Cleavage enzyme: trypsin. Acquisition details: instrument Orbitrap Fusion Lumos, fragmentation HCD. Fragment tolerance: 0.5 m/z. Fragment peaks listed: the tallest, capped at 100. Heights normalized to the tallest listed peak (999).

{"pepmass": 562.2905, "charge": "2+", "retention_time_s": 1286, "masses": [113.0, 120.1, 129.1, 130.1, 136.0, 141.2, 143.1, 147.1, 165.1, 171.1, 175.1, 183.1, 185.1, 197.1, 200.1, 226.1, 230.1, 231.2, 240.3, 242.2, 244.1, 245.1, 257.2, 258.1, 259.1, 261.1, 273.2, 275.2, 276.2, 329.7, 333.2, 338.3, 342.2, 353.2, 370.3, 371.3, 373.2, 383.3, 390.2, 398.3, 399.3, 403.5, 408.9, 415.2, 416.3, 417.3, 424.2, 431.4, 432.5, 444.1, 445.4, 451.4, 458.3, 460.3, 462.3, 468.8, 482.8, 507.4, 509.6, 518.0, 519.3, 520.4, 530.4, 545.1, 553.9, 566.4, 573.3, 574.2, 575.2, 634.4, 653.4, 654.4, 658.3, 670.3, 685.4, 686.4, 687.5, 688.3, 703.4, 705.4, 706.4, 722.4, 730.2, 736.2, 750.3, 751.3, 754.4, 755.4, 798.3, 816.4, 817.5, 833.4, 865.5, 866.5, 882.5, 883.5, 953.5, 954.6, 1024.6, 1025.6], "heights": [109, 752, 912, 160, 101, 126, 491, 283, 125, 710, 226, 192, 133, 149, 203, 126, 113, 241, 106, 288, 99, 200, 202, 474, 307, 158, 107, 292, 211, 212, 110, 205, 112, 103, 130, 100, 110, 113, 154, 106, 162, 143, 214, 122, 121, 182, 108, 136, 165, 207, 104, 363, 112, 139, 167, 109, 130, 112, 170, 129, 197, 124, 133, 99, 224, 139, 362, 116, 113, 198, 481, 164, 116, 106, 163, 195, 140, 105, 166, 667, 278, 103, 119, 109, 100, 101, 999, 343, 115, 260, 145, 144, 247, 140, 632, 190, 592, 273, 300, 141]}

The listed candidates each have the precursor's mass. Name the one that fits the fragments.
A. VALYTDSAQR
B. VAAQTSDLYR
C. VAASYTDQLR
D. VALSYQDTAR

VAAQTSDLYR, choice B. b and y ions matched: 5 for A, 12 for B, 8 for C and 6 for D.

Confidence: 0.99
Peak labels: y1 at 175.1 | y2 at 338.3 | y3 at 451.4 | y4 at 566.4 | y5 at 653.4 | y6 at 754.4 | y7 at 882.5 | y8 at 953.5 | y9 at 1024.6 | b2 at 171.1 | b3 at 242.2 | b4 at 370.3 | y7-NH3 at 865.5 | b4-NH3 at 353.2 | a2 at 143.1 | y5 isotope at 654.4 | y6 isotope at 755.4 | y7-NH3 isotope at 866.5 | y7 isotope at 883.5 | y8 isotope at 954.6 | y9 isotope at 1025.6